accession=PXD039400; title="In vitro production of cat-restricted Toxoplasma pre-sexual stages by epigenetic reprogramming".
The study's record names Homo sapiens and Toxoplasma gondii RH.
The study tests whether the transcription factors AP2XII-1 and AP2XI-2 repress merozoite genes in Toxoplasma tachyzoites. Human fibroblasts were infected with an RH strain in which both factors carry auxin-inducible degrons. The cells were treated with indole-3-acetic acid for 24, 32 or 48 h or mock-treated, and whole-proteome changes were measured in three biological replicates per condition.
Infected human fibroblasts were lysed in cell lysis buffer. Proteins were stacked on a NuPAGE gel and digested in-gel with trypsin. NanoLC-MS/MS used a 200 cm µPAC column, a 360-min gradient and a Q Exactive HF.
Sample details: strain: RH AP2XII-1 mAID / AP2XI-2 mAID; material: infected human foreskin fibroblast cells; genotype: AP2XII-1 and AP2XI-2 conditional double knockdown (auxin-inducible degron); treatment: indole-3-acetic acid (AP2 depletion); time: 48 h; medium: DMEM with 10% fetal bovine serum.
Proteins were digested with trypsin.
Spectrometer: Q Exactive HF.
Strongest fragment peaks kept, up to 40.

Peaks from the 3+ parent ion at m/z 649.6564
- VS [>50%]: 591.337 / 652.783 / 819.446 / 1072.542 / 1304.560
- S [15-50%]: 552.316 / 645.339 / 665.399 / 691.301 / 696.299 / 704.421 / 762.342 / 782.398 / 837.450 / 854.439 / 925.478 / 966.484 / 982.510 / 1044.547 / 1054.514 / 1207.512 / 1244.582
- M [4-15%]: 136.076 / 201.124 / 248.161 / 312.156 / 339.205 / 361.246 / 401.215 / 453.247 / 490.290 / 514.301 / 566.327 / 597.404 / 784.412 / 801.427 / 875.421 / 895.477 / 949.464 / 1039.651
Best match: RLPSDVADAFLAATDDGGR
Conf.: 90%
Intensity explained: 19%; Backbone bonds with an ion: 5 of 18; Observed mass: 1945.947 Da; Residues whose order the peaks leave open: R1-D8, A13-R19
Fragment assignments: 1072.542 = b10, 925.478 = b9, 762.342 = y8, 854.439 = b8, 691.301 = y7, 1044.547 = a10, 875.421 = y9
Probably mixed in: VPQLNIGDEYDITELTK, 3+, precursor 650.00. Ions: 248.161 = y2, 361.246 = y3, 490.290 = y4, 552.316 = b5, 591.337 = y5, 665.399 = b6, 704.421 = y6, 819.446 = y7, 837.450 = b8, 982.510 = y8, 1244.582 = b11